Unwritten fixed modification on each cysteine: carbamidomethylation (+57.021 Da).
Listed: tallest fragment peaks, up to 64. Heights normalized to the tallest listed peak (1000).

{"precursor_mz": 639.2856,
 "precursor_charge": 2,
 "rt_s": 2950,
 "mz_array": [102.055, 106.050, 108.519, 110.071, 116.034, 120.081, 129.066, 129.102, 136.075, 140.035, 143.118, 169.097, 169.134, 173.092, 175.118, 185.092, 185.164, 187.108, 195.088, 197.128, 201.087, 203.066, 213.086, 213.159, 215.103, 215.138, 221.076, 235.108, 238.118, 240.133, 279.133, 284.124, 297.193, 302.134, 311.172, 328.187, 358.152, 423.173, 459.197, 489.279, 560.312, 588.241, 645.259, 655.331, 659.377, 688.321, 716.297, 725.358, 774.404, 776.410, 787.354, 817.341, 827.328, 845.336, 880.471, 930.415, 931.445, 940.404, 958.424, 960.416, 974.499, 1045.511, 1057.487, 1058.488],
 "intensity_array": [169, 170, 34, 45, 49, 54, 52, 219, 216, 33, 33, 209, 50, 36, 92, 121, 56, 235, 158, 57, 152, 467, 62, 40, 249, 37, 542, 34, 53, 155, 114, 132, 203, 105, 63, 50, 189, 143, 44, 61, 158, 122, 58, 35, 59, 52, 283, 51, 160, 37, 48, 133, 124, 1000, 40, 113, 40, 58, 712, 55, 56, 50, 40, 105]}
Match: GHYTEGAELVDS
Match confidence: 99%
Formula: C54H80N14O22 | Theoretical neutral mass: 1276.5572 Da | Mass error: -0.4 ppm | Intensity explained: 66% | Bonds covered: 10 of 11 | Stretches of unproven order: G1-H2
Peak identities: 102.06 = imm(E), 106.05 = y1, 110.07 = imm(H), 129.07 = internal GA, 136.08 = imm(Y), 173.09 = internal AE-CO, 185.16 = internal LV-CO, 187.11 = internal VD-CO, 195.09 = b2, 201.09 = internal AE, 203.07 = y2-H2O, 213.16 = internal LV, 215.10 = internal VD, 221.08 = y2, 302.13 = y3-H2O, 328.19 = internal LVD, 358.15 = b3, 423.17 = b8^2, 459.20 = b4, 588.24 = b5, 645.26 = b6, 716.30 = b7, 817.34 = a8, 827.33 = b8-H2O, 845.34 = b8, 940.40 = b9-H2O, 958.42 = b9, 1057.49 = b10

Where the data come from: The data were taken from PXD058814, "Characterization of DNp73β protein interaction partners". Taxon: Homo sapiens. Recorded for this sample: strain: Saos-2; material: cells; genotype: adenoviral overexpression of DNp73beta; extract: co-immunoprecipitate. Peptides were generated by digestion with trypsin. Measured on Q Exactive HF (HCD).